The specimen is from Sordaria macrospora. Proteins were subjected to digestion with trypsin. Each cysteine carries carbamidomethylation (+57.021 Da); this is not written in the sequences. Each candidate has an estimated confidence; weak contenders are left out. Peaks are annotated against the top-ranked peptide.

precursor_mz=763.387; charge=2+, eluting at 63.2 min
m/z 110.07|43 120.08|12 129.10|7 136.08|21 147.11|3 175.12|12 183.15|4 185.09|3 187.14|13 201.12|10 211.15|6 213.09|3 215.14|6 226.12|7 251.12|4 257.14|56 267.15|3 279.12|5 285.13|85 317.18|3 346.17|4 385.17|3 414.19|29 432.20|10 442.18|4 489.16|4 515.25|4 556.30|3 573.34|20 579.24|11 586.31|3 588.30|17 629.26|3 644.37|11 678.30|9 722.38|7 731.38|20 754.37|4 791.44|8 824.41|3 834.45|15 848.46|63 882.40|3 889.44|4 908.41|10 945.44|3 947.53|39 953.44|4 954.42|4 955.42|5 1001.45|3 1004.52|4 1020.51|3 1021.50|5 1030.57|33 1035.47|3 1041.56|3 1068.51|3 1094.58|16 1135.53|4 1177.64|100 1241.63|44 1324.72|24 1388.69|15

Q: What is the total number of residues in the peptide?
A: A total of 13 residues.

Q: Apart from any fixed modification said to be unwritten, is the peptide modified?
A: Yes, oxidation on M4.

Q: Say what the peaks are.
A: 110.07 (immonium H); 120.08 (immonium F); 175.12 (y1); 183.15 (internal PL-CO); 187.14 (internal LT-CO); 211.15 (internal PL); 215.14 (internal LT); 257.14 (a2); 285.13 (b2); 346.17 (y3-NH3); 414.19 (b3-H2O); 432.20 (b3); 442.18 (internal FFM[Oxidation]); 556.30 (y5-NH3); 573.34 (y5); 579.24 (b4); 644.37 (y6); 678.30 (b5); 731.38 (precursor-CH4SO²⁺); 754.37 (precursor-H2O²⁺); 791.44 (y7); 848.46 (y8); 882.40 (b7); 889.44 (b8-CH4SO); 947.53 (y9); 953.44 (b8); 1030.57 (y10-CH4SO); 1094.58 (y10); 1177.64 (y11-CH4SO); 1241.63 (y11); 1388.69 (y12)

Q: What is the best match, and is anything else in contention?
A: HFFM[Oxidation]VGFAPLTSR (almost certain)

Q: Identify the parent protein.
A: Tubulin beta chain (SMACR_00640, A0A8S8ZB69), residues 218 to 230; it is shared, with other genes numbering 2.

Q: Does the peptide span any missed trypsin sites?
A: No, none.

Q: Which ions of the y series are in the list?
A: y1, y5, y6, y7, y8, y9, y10, y11 and y12.